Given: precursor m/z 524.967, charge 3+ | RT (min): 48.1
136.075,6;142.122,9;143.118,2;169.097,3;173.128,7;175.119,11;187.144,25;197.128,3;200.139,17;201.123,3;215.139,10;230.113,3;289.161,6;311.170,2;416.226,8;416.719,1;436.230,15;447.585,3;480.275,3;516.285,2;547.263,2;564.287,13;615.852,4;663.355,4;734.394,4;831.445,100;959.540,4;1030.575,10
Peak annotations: 831.445 y8, 187.144 a2, 200.139 int AK, 436.230 y4, 564.287 y5, 175.119 y1, 215.139 b2, 1030.575 y10, 416.226 y8++, 173.128 int SI-CO, 289.161 y3, 615.852 y12++, 959.540 y9, 734.394 y7, 663.355 y6, 197.128 b2-H2O, 201.123 int SI, 230.113 int TQ, 169.097 int PA, 480.275 y9++, 547.263 y5-NH3
Candidate sequences: {"LTQSIAKPAVQFGGR": "firm, 99%"}
PTMs: none
Intensity explained: 91%
Cleavages seen: 11 of 14
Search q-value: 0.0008
Measured neutral mass: 1571.879 Da
Residues the ladder does not order: L1-T2, S4-I5

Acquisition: The sample: organism: Homo sapiens (ancient); material: dental calculus; extract: demineralized, SP3 protein extraction. The enzyme used for digestion was trypsin. Instrument | Q Exactive.